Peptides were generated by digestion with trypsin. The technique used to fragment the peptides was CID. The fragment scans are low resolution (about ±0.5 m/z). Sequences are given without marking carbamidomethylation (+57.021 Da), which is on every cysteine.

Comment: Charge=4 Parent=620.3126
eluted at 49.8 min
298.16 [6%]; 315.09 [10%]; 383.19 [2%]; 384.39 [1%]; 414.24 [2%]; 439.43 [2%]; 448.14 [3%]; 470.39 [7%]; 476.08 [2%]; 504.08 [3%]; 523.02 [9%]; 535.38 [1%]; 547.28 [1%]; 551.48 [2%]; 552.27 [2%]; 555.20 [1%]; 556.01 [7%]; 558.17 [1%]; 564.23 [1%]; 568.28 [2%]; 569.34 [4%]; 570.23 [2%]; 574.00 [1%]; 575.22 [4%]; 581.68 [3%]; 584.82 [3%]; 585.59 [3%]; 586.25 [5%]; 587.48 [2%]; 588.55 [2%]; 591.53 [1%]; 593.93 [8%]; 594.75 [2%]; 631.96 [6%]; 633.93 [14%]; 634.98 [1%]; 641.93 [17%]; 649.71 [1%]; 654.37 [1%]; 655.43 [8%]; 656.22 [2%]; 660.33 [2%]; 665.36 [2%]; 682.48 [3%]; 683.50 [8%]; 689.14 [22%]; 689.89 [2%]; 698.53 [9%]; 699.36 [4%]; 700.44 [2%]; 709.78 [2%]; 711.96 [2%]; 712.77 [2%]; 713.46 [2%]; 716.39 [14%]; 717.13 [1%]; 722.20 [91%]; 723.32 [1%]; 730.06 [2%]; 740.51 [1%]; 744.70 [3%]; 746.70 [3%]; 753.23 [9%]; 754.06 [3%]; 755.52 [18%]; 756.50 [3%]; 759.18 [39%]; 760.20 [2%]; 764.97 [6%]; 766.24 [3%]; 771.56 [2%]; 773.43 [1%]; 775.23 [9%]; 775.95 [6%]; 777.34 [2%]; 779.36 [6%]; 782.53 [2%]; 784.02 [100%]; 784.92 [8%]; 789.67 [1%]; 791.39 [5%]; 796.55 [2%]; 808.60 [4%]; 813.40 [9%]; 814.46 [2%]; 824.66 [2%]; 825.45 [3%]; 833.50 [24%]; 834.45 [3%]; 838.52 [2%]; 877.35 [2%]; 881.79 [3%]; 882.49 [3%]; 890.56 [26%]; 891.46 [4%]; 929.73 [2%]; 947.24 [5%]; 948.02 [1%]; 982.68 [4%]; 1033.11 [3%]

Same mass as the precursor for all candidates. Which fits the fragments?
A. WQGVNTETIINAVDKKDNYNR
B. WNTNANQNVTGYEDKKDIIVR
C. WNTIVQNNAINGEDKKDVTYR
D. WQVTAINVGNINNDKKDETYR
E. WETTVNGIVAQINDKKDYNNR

WQVTAINVGNINNDKKDETYR, labeled D.

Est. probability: 99%
What each peak is:
315.09 b2
523.02 y13(3+)
586.25 b5
641.93 y10(2+)
689.14 y18(3+) or y11-H2O(2+)
698.53 y11(2+)
722.20 y19(3+)
755.52 y12(2+)
784.02 y13(2+)
813.40 b7
814.46 b7+i
833.50 y14(2+)
890.56 y15(2+)
982.68 y17(2+)
1033.11 y18(2+)